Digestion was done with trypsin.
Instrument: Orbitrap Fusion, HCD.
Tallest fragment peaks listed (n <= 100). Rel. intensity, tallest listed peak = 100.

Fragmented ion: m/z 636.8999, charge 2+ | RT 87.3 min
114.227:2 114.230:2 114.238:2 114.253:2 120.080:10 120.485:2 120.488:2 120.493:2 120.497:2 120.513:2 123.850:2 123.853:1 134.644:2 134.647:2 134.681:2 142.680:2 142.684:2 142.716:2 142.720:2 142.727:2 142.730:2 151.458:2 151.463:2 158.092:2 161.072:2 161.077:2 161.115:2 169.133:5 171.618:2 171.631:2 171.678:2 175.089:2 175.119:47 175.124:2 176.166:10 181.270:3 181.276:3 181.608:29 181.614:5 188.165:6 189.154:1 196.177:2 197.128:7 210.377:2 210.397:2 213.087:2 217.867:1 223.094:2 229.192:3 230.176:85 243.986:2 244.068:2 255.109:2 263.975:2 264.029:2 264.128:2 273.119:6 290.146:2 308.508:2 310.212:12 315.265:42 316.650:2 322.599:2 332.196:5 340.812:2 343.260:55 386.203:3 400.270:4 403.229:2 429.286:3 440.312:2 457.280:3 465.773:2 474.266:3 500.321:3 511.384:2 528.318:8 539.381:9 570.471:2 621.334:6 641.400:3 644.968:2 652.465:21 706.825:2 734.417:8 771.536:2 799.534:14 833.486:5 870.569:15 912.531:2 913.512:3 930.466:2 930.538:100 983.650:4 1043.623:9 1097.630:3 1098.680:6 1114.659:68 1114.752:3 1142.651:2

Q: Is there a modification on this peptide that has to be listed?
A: Yes. Modification list: a TMT 6/10/11-plex tag on the N-terminus.

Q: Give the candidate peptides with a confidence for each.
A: [TMT6plex]-LPVLFAIDR [near certain]

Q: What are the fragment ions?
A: F immonium 120.080, y1-NH3 158.092, int PV-CO 169.133, y1 175.119, int PV 197.128, y2-NH3 273.119, y2 290.146, int PVL 310.212, a1 315.265, int LFA 332.196, b1 343.260, y3-NH3 386.203, y3 403.229, b2 440.312, int PVLF 457.280, y8^2 465.773, y4 474.266, a3 511.384, int PVLFA 528.318, b3 539.381, y5 621.334, int PVLFAI 641.400, b4 652.465, y6 734.417, a5 771.536, b5 799.534, y7 833.486, b6 870.569, y8-H2O 912.531, y8-NH3 913.512, y8 930.538, b7 983.650, b8 1098.680

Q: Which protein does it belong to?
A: 1-deoxy-D-xylulose-5-phosphate synthase (dxs, Q8XE76), residues 412 to 420.

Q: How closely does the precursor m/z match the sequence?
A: Using the theoretical m/z of 636.8975, one obtains an error of +3.8 ppm.

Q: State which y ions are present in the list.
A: y1, y2, y3, y4, y5, y6, y7 and y8.

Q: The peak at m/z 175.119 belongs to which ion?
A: m/z 175.119 = y1; the last residue (R), charge 1+.